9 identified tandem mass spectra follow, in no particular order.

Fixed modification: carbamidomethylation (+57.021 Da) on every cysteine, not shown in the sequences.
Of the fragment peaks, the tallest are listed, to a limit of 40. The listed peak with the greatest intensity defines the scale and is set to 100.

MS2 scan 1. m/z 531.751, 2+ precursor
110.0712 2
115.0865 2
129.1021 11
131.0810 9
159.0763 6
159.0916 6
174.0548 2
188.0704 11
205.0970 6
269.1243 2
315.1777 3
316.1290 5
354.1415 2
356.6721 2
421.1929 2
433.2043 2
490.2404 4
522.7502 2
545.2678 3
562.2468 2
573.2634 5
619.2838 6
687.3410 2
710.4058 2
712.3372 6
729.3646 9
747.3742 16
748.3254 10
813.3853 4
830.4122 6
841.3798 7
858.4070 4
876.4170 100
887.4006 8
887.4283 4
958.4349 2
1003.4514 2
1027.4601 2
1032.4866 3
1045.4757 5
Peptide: SAREEREW
Assignment confidence: 0.99
Elemental formula: C44H67N15O16 | Bond coverage: 6 of 7 | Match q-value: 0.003 | Taxon: Caenorhabditis elegans | Termini: one end was not made by the enzyme | Residues the ladder does not order: S1-A2
Ions assigned:
110.0712 2 ?
115.0865 2 ?
129.1021 11 ?
131.0810 9 a2
159.0763 6 b2
159.0916 6 imm(W)
174.0548 2 ?
188.0704 11 ?
205.0970 6 y1
269.1243 2 ?
315.1777 3 b3
316.1290 5 y2-H2O
354.1415 2 ?
356.6721 2 b6-NH3 2+
421.1929 2 b7-NH3 2+
433.2043 2 ?
490.2404 4 y3
522.7502 2 precursor-H2O 2+
545.2678 3 a5
562.2468 2 ?
573.2634 5 b5
619.2838 6 y4
687.3410 2 ?
710.4058 2 ?
712.3372 6 b6-NH3
729.3646 9 b6
747.3742 16 ?
748.3254 10 y5
813.3853 4 ?
830.4122 6 a7
841.3798 7 b7-NH3
858.4070 4 b7
876.4170 100 ?
887.4006 8 y6-NH3
887.4283 4 ?
958.4349 2 y7-NH3
1003.4514 2 ?
1027.4601 2 ?
1032.4866 3 ?
1045.4757 5 ?

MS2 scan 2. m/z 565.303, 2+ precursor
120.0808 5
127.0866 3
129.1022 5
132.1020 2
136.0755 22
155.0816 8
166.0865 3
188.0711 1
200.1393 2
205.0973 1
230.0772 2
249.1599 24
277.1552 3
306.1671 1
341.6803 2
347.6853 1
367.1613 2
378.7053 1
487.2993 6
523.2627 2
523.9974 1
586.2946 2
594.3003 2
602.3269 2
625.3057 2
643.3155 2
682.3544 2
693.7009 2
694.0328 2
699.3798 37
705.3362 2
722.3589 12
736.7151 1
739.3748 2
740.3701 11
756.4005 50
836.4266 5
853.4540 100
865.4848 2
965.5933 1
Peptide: YLPGPDRAQL
Assignment confidence: 0.99
Elemental formula: C51H80N14O15 | Bond coverage: 6 of 9 | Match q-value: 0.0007 | Taxon: Caenorhabditis elegans | Termini: one end was not made by the enzyme | Residues the ladder does not order: Y1-L2, R7-Q9
Ions assigned:
120.0808 5 ?
127.0866 3 int. PG-CO
129.1022 5 ?
132.1020 2 y1
136.0755 22 imm(Y)
155.0816 8 int. PG
166.0865 3 ?
188.0711 1 ?
200.1393 2 ?
205.0973 1 ?
230.0772 2 ?
249.1599 24 a2
277.1552 3 b2
306.1671 1 ?
341.6803 2 y6-NH3 2+
347.6853 1 ?
367.1613 2 int. PGPD
378.7053 1 y7 2+
487.2993 6 y4
523.2627 2 int. PGPDR
523.9974 1 ?
586.2946 2 ?
594.3003 2 int. PGPDRA
602.3269 2 y5
625.3057 2 ?
643.3155 2 b6
682.3544 2 y6-NH3
693.7009 2 ?
694.0328 2 ?
699.3798 37 y6
705.3362 2 ?
722.3589 12 ?
736.7151 1 ?
739.3748 2 y7-NH3
740.3701 11 ?
756.4005 50 y7
836.4266 5 y8-NH3
853.4540 100 y8
865.4848 2 ?
965.5933 1 ?

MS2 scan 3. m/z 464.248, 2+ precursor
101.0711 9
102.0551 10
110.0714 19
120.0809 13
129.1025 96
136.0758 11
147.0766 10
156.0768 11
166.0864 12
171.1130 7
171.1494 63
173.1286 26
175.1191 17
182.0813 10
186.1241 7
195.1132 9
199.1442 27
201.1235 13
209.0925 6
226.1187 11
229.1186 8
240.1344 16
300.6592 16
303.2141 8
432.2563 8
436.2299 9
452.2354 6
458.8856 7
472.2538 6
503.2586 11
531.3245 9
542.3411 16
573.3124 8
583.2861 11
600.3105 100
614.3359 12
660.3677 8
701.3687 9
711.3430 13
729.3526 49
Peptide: VVEPAREQ
Assignment confidence: 0.99
Elemental formula: C39H66N12O14 | Bond coverage: 4 of 7 | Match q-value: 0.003 | Taxon: Caenorhabditis elegans | Termini: one end was not made by the enzyme | Residues the ladder does not order: A5-E7
Ions assigned:
101.0711 9 imm(Q)
102.0551 10 imm(E)
110.0714 19 ?
120.0809 13 ?
129.1025 96 ?
136.0758 11 ?
147.0766 10 y1
156.0768 11 ?
166.0864 12 ?
171.1130 7 ?
171.1494 63 a2
173.1286 26 ?
175.1191 17 ?
182.0813 10 ?
186.1241 7 ?
195.1132 9 ?
199.1442 27 b2
201.1235 13 int. VE-CO
209.0925 6 ?
226.1187 11 ?
229.1186 8 int. VE
240.1344 16 ?
300.6592 16 y5 2+
303.2141 8 ?
432.2563 8 ?
436.2299 9 ?
452.2354 6 ?
458.8856 7 ?
472.2538 6 ?
503.2586 11 y4
531.3245 9 ?
542.3411 16 ?
573.3124 8 ?
583.2861 11 y5-NH3
600.3105 100 y5
614.3359 12 ?
660.3677 8 ?
701.3687 9 ?
711.3430 13 y6-H2O
729.3526 49 y6

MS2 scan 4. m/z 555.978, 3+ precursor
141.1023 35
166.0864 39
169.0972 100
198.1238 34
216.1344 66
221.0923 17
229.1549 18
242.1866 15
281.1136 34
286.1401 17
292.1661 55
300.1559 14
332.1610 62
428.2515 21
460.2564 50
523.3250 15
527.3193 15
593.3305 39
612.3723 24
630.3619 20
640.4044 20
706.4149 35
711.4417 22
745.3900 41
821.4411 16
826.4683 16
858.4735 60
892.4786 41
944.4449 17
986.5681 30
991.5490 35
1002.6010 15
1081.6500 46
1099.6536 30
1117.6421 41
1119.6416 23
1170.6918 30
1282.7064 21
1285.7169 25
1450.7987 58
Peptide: SKPAYKVADIKLADF
Assignment confidence: 0.99
Elemental formula: C78H124N18O22 | Bond coverage: 10 of 14 | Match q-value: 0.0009 | Taxon: Caenorhabditis elegans | Termini: one end was not made by the enzyme | Residues the ladder does not order: S1-K2, P3-A4, K11-A13
Ions assigned:
141.1023 35 ?
166.0864 39 y1
169.0972 100 ?
198.1238 34 b2-H2O
216.1344 66 b2
221.0923 17 ?
229.1549 18 ?
242.1866 15 ?
281.1136 34 y2
286.1401 17 int. VAD
292.1661 55 ?
300.1559 14 int. ADI
332.1610 62 int. PAY
428.2515 21 int. ADIK
460.2564 50 int. KPAY
523.3250 15 ?
527.3193 15 ?
593.3305 39 y5
612.3723 24 ?
630.3619 20 int. PAYKVA
640.4044 20 ?
706.4149 35 y6
711.4417 22 ?
745.3900 41 ?
821.4411 16 y7
826.4683 16 ?
858.4735 60 ?
892.4786 41 y8
944.4449 17 ?
986.5681 30 ?
991.5490 35 y9
1002.6010 15 ?
1081.6500 46 ?
1099.6536 30 ?
1117.6421 41 ?
1119.6416 23 y10
1170.6918 30 ?
1282.7064 21 y11
1285.7169 25 ?
1450.7987 58 y13

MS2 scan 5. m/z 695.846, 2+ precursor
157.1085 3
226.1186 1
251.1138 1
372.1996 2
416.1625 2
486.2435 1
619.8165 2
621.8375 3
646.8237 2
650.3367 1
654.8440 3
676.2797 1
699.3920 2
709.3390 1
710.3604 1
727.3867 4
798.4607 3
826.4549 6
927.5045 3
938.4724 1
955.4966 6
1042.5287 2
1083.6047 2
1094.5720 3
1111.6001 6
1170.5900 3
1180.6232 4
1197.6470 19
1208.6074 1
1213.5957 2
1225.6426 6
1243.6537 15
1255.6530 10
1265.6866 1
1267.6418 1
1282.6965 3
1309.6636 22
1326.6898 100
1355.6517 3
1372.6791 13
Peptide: RQSNQLVERNM(+15.99)
Assignment confidence: 0.90
Elemental formula: C54H95N21O20S | Bond coverage: 7 of 10 | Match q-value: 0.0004 | Taxon: Caenorhabditis elegans | Termini: one end was not made by the enzyme | Residues the ladder does not order: R1-S3, Q5-L6
Ions assigned:
157.1085 3 ?
226.1186 1 ?
251.1138 1 ?
372.1996 2 b3
416.1625 2 ?
486.2435 1 b4
619.8165 2 ?
621.8375 3 ?
646.8237 2 ?
650.3367 1 ?
654.8440 3 ?
676.2797 1 ?
699.3920 2 a6
709.3390 1 ?
710.3604 1 b6-NH3
727.3867 4 b6
798.4607 3 a7
826.4549 6 b7
927.5045 3 a8
938.4724 1 b8-NH3
955.4966 6 b8
1042.5287 2 y9-CH4SO
1083.6047 2 a9
1094.5720 3 b9-NH3
1111.6001 6 b9
1170.5900 3 y10-CH4SO
1180.6232 4 ?
1197.6470 19 a10
1208.6074 1 b10-NH3
1213.5957 2 ?
1225.6426 6 b10
1243.6537 15 ?
1255.6530 10 ?
1265.6866 1 ?
1267.6418 1 ?
1282.6965 3 ?
1309.6636 22 ?
1326.6898 100 ?
1355.6517 3 ?
1372.6791 13 ?

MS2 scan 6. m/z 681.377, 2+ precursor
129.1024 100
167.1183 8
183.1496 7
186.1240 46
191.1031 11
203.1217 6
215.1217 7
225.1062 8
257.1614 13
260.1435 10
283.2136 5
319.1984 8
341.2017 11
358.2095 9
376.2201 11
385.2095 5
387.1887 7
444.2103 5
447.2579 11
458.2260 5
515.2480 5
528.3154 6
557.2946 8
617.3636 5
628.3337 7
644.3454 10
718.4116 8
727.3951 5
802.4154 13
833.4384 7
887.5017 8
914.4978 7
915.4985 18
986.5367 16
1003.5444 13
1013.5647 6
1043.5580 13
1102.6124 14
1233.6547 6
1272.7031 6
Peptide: KMVGLDTGLAGKTA
Assignment confidence: 0.90
Elemental formula: C58H104N16O19S | Bond coverage: 12 of 13 | Residues the ladder does not order: G4-L5
Ions assigned:
129.1024 100 ?
167.1183 8 ?
183.1496 7 ?
186.1240 46 int. GK
191.1031 11 y2
203.1217 6 ?
215.1217 7 ?
225.1062 8 ?
257.1614 13 int. AGK
260.1435 10 b2
283.2136 5 ?
319.1984 8 y3
341.2017 11 b3-H2O
358.2095 9 y4-H2O
376.2201 11 y4
385.2095 5 int. VGLD
387.1887 7 int. GLDT
444.2103 5 ?
447.2579 11 y5
458.2260 5 ?
515.2480 5 ?
528.3154 6 ?
557.2946 8 ?
617.3636 5 y7
628.3337 7 ?
644.3454 10 b6
718.4116 8 y8
727.3951 5 ?
802.4154 13 b8
833.4384 7 y9
887.5017 8 a9
914.4978 7 ?
915.4985 18 b9
986.5367 16 b10
1003.5444 13 y11
1013.5647 6 ?
1043.5580 13 b11
1102.6124 14 y12
1233.6547 6 y13
1272.7031 6 b13

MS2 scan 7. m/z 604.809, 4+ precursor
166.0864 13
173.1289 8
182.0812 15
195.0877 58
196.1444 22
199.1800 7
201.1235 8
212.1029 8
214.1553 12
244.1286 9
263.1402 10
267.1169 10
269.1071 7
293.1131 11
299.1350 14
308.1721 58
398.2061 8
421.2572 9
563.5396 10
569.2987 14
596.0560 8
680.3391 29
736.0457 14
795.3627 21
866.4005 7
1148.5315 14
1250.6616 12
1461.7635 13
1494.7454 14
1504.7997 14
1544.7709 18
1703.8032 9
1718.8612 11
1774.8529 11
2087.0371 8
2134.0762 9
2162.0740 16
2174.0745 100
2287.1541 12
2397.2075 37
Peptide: QLSGVRAPSTRNPNAADSRAEAF with an M+1 precursor
Assignment confidence: 0.90
Elemental formula: C100H163N35O35 | Bond coverage: 10 of 22 | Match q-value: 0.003 | Taxon: Caenorhabditis elegans | Residues the ladder does not order: G4-R6, P8-N12, P13-A15, S18-A22
Ions assigned:
166.0864 13 y1
173.1289 8 int. LS-CO
182.0812 15 ?
195.0877 58 ?
196.1444 22 ?
199.1800 7 ?
201.1235 8 int. LS
212.1029 8 int. NP
214.1553 12 a2
244.1286 9 int. SGV
263.1402 10 ?
267.1169 10 ?
269.1071 7 ?
293.1131 11 ?
299.1350 14 ?
308.1721 58 ?
398.2061 8 ?
421.2572 9 ?
563.5396 10 ?
569.2987 14 ?
596.0560 8 ?
680.3391 29 y6
736.0457 14 ?
795.3627 21 y7
866.4005 7 y8
1148.5315 14 y11
1250.6616 12 b12-NH3
1461.7635 13 b14-NH3
1494.7454 14 ?
1504.7997 14 ?
1544.7709 18 ?
1703.8032 9 y16
1718.8612 11 b17-NH3
1774.8529 11 y17
2087.0371 8 y20
2134.0762 9 ?
2162.0740 16 b21-NH3
2174.0745 100 y21
2287.1541 12 y22
2397.2075 37 ?

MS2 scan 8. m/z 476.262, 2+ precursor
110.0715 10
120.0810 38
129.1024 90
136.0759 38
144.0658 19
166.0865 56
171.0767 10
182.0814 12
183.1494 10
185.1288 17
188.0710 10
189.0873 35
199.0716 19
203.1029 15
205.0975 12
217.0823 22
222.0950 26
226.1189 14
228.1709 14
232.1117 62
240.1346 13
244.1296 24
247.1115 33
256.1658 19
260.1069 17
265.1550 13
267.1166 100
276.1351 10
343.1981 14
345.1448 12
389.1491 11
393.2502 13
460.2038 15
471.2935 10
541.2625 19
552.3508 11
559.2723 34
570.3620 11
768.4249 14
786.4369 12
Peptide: DTDKVKVF
Assignment confidence: 0.99
Elemental formula: C43H70N10O14 | Bond coverage: 5 of 7 | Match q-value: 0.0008 | Taxon: Caenorhabditis elegans | Termini: one end was not made by the enzyme | Residues the ladder does not order: D1-T2, D3-K4
Ions assigned:
110.0715 10 ?
120.0810 38 imm(F)
129.1024 90 ?
136.0759 38 ?
144.0658 19 ?
166.0865 56 y1
171.0767 10 ?
182.0814 12 ?
183.1494 10 ?
185.1288 17 ?
188.0710 10 ?
189.0873 35 a2
199.0716 19 b2-H2O
203.1029 15 ?
205.0975 12 ?
217.0823 22 b2
222.0950 26 b4-NH3 2+
226.1189 14 ?
228.1709 14 ?
232.1117 62 ?
240.1346 13 ?
244.1296 24 ?
247.1115 33 ?
256.1658 19 ?
260.1069 17 ?
265.1550 13 y2
267.1166 100 ?
276.1351 10 ?
343.1981 14 int. DKV
345.1448 12 ?
389.1491 11 ?
393.2502 13 y3
460.2038 15 b4
471.2935 10 int. DKVK
541.2625 19 b5-H2O
552.3508 11 ?
559.2723 34 b5
570.3620 11 ?
768.4249 14 b7-H2O
786.4369 12 b7

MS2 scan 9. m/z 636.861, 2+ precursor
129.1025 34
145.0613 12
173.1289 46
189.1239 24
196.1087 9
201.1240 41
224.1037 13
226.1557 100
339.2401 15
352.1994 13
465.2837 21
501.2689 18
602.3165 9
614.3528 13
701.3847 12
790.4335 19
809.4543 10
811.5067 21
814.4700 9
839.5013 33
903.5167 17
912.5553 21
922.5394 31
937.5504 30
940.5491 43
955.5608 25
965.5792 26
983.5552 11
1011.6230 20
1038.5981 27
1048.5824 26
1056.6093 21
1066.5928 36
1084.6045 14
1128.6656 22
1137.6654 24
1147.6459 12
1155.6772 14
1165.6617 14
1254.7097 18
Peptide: GSPKITKDGVTVA
Assignment confidence: 0.90
Elemental formula: C55H97N15O19 | Bond coverage: 5 of 12 | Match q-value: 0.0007 | Taxon: Caenorhabditis elegans | Termini: one end was not made by the enzyme | Residues the ladder does not order: G1-S2, P3-K4, T6-V10, V12-A13
Ions assigned:
129.1025 34 ?
145.0613 12 b2
173.1289 46 ?
189.1239 24 y2
196.1087 9 ?
201.1240 41 ?
224.1037 13 b3-H2O
226.1557 100 ?
339.2401 15 int. PKI
352.1994 13 b4-H2O
465.2837 21 b5-H2O
501.2689 18 ?
602.3165 9 ?
614.3528 13 ?
701.3847 12 ?
790.4335 19 y8
809.4543 10 b8-H2O
811.5067 21 ?
814.4700 9 ?
839.5013 33 ?
903.5167 17 y9
912.5553 21 ?
922.5394 31 ?
937.5504 30 ?
940.5491 43 ?
955.5608 25 a10
965.5792 26 ?
983.5552 11 b10
1011.6230 20 ?
1038.5981 27 ?
1048.5824 26 ?
1056.6093 21 a11
1066.5928 36 b11-H2O
1084.6045 14 b11
1128.6656 22 y11
1137.6654 24 ?
1147.6459 12 ?
1155.6772 14 ?
1165.6617 14 b12-H2O
1254.7097 18 ?

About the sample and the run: The analysed material came from Caenorhabditis elegans. Enzyme: chymotrypsin.